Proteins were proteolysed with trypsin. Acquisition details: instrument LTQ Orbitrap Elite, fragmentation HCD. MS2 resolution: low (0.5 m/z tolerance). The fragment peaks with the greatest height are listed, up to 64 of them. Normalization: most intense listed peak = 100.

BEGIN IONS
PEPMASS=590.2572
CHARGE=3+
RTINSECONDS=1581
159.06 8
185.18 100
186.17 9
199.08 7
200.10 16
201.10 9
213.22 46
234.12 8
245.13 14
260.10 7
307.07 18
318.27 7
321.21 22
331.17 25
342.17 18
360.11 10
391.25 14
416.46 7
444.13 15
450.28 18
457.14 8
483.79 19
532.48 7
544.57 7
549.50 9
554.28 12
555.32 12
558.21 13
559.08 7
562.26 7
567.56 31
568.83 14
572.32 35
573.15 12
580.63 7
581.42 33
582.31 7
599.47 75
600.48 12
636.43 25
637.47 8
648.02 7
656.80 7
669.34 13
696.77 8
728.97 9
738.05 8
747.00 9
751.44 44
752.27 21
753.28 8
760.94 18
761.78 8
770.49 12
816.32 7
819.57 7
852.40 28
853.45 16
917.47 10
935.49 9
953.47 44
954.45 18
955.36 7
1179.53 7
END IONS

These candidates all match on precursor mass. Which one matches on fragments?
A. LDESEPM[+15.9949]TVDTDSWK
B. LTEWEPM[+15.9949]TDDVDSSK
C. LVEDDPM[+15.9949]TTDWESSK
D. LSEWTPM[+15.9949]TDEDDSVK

Answer: C

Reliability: 0.99
Peak annotations: imm W (159.06); a2 (185.18); b2 (213.22); y2 (234.12); y3 (321.21); b3 (342.17); y4 (450.28); b4 (457.14); b5-H2O (554.28); b10²⁺ (567.56); b5 (572.32); b5+i (573.15); y10²⁺ (599.47); y5 (636.43); y5+i (637.47); y11-H2O²⁺ (648.02); y11²⁺ (656.80); b6 (669.34); y6 (751.44); y6+i (752.27); b7 (816.32); y14-H2O²⁺ (819.57); y7 (852.40); y7+i (853.45); b8 (917.47); y8-H2O (935.49); y8 (953.47); y8+i (954.45); y10-H2O (1179.53)